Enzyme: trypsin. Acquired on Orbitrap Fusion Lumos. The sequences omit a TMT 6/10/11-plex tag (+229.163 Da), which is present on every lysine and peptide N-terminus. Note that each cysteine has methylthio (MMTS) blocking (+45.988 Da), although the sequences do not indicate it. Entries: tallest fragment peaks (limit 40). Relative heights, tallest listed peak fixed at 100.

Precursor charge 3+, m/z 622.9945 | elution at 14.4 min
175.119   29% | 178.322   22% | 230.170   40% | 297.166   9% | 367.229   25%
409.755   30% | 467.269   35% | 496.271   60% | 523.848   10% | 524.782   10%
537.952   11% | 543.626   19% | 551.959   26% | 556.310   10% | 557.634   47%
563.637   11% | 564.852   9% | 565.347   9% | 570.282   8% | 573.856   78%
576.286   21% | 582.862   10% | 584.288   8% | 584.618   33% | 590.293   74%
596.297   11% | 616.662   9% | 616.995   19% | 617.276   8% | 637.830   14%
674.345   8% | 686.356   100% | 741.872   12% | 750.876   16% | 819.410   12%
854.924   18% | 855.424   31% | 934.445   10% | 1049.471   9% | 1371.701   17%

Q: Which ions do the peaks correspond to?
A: 175.119 -> y1 +R, 409.755 -> y5++, 467.269 -> y6++ +D, 524.782 -> y7++ +D, 637.830 -> y9++ +PE, 1371.701 -> y10 +P, 686.356 -> y10++, 750.876 -> y11++ +E, 367.229 -> b1 +H, 496.271 -> b2 +E, 297.166 -> b3++ +P, 934.445 -> b6 +PED, 1049.471 -> b7 +D, 741.872 -> y11-H2O++, 616.995 -> p-H2O+++, 230.170 -> cleaved tag

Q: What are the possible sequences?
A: HEPPEDDKASQR (99%)

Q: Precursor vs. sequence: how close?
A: The calculated value is m/z 622.9952, and the resulting error is -1.1 ppm.